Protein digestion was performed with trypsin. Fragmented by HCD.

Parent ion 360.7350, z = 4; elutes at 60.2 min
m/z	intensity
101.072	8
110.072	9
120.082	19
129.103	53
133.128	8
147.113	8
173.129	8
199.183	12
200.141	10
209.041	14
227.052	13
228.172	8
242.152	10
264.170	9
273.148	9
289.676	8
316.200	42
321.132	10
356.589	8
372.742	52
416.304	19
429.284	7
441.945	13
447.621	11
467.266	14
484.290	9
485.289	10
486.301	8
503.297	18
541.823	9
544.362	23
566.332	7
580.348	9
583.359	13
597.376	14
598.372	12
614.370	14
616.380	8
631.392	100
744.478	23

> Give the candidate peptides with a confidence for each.
VKLQNILSQLRK, 99%

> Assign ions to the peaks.
| m/z | ion |
|---|---|
| 631.39 | y5 |
| 129.10 | y1-H2O |
| 372.74 | y6^2 |
| 316.20 | y5^2 |
| 544.36 | y4 |
| 744.48 | y6 |
| 416.30 | y3 |
| 614.37 | y5-NH3 |
| 583.36 | b5 |
| 447.62 | y11^3 |
| 200.14 | y3-NH3^2 |
| 485.29 | internal SQLR |
| 242.15 | internal LQ |
| 541.82 | y9-NH3^2 |
| 484.29 | internal KLQN |
| 264.17 | y4-NH3^2 |
| 228.17 | b2 |
| 147.11 | y1 |
| 101.07 | Q immonium |
| 486.30 | y8^2 |
| 566.33 | b5-NH3 |
| 429.28 | y7^2 |

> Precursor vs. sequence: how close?
Calculation gives m/z 360.7319, hence an error of +8.7 ppm.

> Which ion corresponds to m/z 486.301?
m/z 486.301 corresponds to y8^2, i.e. the last 8 residues (NILSQLRK), charge 2+.

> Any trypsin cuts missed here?
Number missed: 2, directly after K2 and R11.

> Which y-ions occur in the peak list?
y1, y3, y4, y5, y6, y7, y8 and y11.